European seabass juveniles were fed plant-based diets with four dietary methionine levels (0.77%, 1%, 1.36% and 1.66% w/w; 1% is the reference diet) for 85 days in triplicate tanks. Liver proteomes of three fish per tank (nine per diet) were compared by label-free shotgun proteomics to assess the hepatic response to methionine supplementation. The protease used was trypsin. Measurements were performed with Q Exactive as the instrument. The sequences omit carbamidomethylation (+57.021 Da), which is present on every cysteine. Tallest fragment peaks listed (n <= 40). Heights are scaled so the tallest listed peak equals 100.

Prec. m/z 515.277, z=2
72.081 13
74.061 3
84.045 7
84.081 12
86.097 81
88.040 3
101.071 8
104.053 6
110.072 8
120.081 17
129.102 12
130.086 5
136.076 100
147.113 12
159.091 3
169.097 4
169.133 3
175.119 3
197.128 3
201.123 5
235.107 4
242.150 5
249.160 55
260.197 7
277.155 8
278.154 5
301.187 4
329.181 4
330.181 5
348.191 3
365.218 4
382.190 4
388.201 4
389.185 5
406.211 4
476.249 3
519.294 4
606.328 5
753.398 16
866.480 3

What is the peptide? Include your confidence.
{"YLFSLQMK": 0.99}

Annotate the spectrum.
84.045	Imm-Q-NH3
84.081	Imm-K-NH3
86.097	Imm-L/I
101.071	Imm-Q
104.053	Imm-M
120.081	Imm-F
129.102	y1-H2O
130.086	y1-NH3
136.076	Imm-Y
147.113	y1
201.123	int. SL
235.107	int. FS
242.150	int. LQ
249.160	a2
277.155	b2
278.154	y2
329.181	int. SLQ
330.181	int. LFS-H2O
348.191	int. LFS
388.201	y3-H2O
389.185	y3-NH3
406.211	y3
476.249	int. FSLQ
519.294	y4
606.328	y5
753.398	y6
866.480	y7

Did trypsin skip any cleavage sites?
There are none.

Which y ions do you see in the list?
y1, y2, y3, y4, y5, y6 and y7.

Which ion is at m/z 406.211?
The peak at m/z 406.211 is y3: the last 3 residues (QMK), charge 1+.

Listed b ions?
b2.